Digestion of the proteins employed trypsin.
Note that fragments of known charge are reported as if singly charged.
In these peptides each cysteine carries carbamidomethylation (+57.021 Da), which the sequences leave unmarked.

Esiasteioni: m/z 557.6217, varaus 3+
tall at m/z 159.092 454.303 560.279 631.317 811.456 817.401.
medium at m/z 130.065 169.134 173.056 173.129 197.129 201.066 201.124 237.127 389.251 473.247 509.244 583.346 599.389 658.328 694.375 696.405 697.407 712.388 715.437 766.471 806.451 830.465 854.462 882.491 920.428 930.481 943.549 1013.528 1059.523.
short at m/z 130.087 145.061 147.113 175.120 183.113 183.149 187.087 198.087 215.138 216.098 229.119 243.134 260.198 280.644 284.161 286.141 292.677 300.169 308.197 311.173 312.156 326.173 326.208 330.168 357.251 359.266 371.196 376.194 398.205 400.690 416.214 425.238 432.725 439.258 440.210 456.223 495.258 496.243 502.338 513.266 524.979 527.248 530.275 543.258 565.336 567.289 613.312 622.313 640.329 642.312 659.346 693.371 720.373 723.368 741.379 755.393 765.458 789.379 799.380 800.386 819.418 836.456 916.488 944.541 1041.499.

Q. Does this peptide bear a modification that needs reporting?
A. None to report.

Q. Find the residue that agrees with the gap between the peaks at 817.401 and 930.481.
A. A gap of 113.080 fits leucine or isoleucine (L/I), residue mass 113.084.

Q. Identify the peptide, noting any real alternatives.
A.
- VTTNPVELWASPNSR, confident

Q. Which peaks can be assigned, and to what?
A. 175.120 = y1+ +R, 376.194 = y3+ +NS, 473.247 = y4+ +P, 237.127 = y4++, 560.279 = y5+ +S, 280.644 = y5++, 631.317 = y6+ +A, 817.401 = y7+ +W, 930.481 = y8+ +L, 1059.523 = y9+ +E, 201.124 = b2+ +VT, 416.214 = b4+ +TN, 513.266 = b5+ +P, 741.379 = b7+ +VE, 854.462 = b8+ +L, 456.223 = y4-NH3+, 543.258 = y5-NH3+, 613.312 = y6-H2O+, 799.380 = y7-H2O+, 400.690 = y7-NH3++, 183.113 = b2-H2O+, 284.161 = b3-H2O+, 398.205 = b4-H2O+, 495.258 = b5-H2O+, 496.243 = b5-NH3+, 723.368 = b7-H2O+, 836.456 = b8-H2O+, 173.129 = a2+, 311.173 = int NPV, 326.173 = int PVE, 439.258 = int PVEL, 159.092 = imm W